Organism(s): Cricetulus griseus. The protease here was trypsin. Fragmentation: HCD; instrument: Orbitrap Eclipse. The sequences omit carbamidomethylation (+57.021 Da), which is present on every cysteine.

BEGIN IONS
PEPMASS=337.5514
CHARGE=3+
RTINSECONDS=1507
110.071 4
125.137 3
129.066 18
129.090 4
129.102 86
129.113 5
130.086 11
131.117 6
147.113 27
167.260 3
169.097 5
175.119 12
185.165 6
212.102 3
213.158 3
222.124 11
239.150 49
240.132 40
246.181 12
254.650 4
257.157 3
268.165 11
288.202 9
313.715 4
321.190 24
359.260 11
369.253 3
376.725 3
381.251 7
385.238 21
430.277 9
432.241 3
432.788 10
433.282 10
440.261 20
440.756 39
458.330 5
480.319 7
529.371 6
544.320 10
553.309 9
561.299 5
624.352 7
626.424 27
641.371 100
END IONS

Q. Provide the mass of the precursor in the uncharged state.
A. Mass (neutral) 1009.632 Da, computed as (m/z − 1.00728) × 3.

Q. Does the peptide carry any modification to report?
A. The answer is no.

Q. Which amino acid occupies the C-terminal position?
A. Lysine, K.

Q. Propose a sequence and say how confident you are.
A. GAQKPAVLVK (0.90)

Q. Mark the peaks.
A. 147.113 [y1] | 246.181 [y2] | 458.330 [y4] | 529.371 [y5] | 626.424 [y6] | 313.715 [y6^2] | 129.066 [b2] | 553.309 [b6] | 129.102 [y1-H2O] | 130.086 [y1-NH3] | 369.253 [y7-NH3^2] | 433.282 [y8-NH3^2] | 268.165 [PAV internal] | 381.251 [PAVL internal] | 480.319 [PAVLV internal]

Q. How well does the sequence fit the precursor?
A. Theory gives m/z 337.5501; the error is then +3.9 ppm.

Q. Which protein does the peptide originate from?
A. Dihydroorotate dehydrogenase (quinone), mitochondrial (Dhodh, G3HAH3), residues 245 to 254.

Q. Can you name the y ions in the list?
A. y1, y2, y4, y5 and y6.

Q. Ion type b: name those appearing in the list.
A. b2 and b6.